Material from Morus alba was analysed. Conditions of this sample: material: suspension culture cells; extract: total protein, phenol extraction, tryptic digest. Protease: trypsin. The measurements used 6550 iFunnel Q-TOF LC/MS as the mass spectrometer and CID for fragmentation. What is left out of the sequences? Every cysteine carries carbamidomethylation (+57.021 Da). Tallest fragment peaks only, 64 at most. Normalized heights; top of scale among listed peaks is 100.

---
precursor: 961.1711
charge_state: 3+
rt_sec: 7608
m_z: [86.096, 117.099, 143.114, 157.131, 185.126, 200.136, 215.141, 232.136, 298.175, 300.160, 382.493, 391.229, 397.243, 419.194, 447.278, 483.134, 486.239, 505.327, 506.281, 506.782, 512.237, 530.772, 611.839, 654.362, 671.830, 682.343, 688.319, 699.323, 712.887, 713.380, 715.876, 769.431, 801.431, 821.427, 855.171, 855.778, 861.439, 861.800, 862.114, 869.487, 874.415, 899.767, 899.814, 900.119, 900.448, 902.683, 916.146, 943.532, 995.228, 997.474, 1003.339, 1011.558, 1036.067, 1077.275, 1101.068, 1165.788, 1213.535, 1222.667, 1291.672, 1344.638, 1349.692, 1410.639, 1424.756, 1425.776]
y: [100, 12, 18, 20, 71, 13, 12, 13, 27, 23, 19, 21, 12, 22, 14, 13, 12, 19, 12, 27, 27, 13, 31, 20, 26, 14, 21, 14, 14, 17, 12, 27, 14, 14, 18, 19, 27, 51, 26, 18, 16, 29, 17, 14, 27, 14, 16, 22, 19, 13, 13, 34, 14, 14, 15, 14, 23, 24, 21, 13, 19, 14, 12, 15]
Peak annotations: 86.096 (imm L/I), 185.126 (b2), 1011.558 (y9), 611.839 (y11²⁺), 769.431 (y14²⁺), 512.237 (b5), 1222.667 (y11), 300.160 (b3), 1213.535 (b11-H2O), 1291.672 (y23²⁺), 654.362 (y6), 157.131 (a2), 869.487 (y16²⁺), 682.343 (b7), 801.431 (y7), 1036.067 (y18²⁺), 712.887 (y13²⁺), 997.474 (b9), 1344.638 (b12), 232.136 (y2), 215.141 (internal-IT), 506.281 (y9²⁺), 1424.756 (y13)
Assignment: IADPDGLEWFSIITTPNPIFTHLAGR
Chance of being right: 99%
Lower-ranked matches: nothing close
Precursor mass error: +3.6 ppm
Protein: 11S seed storage protein (L484_010853, W9SME0)
Protein positions: 290-315
Observed mass: 2880.491 Da